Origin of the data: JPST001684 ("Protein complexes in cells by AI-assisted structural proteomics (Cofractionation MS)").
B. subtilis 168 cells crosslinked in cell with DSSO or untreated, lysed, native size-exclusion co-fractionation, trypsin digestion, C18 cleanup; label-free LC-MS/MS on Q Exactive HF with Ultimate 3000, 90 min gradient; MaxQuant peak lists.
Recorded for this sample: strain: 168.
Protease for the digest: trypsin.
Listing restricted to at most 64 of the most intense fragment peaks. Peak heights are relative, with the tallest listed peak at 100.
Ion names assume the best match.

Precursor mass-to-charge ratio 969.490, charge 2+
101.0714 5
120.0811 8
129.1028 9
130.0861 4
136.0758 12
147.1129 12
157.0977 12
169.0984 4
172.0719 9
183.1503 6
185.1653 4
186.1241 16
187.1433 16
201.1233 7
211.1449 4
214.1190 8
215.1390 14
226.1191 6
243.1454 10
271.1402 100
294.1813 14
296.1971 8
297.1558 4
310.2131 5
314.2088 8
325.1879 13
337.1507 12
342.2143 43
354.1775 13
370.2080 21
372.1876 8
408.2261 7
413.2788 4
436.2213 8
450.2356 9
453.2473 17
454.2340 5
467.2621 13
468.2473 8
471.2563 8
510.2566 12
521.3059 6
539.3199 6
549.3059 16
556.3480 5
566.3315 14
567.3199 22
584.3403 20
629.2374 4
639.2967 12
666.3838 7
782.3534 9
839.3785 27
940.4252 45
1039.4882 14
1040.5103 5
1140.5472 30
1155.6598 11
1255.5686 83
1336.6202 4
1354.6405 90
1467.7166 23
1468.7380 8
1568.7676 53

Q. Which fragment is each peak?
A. imm(F) = 120.0811 | a2 = 129.1028 | y1-NH3 = 130.0861 | y1 = 147.1129 | b2 = 157.0977 | int. GN = 172.0719 | int. NV-CO = 186.1241 | int. TL-CO = 187.1433 | int. VT = 201.1233 | int. NV = 214.1190 | int. TL = 215.1390 | a3 = 243.1454 | b3 = 271.1402 | y2 = 294.1813 | int. VTL-H2O = 296.1971 | int. VTL = 314.2088 | a4 = 342.2143 | b4 = 370.2080 | int. GNVT = 372.1876 | int. VTLV = 413.2788 | b5-H2O = 453.2473 | b5-NH3 = 454.2340 | b5 = 471.2563 | y4 = 510.2566 | a6 = 556.3480 | b6-H2O = 566.3315 | b6 = 584.3403 | y5 = 639.2967 | b7-NH3 = 666.3838 | y6 = 782.3534 | y7 = 839.3785 | y8 = 940.4252 | y9 = 1039.4882 | y10 = 1140.5472 | y11 = 1255.5686 | y12-H2O = 1336.6202 | y12 = 1354.6405 | y13 = 1467.7166 | y14 = 1568.7676

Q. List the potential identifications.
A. VGNVTLVDTVTGE[Methyl]ESEFK
Assignment confidence: 85%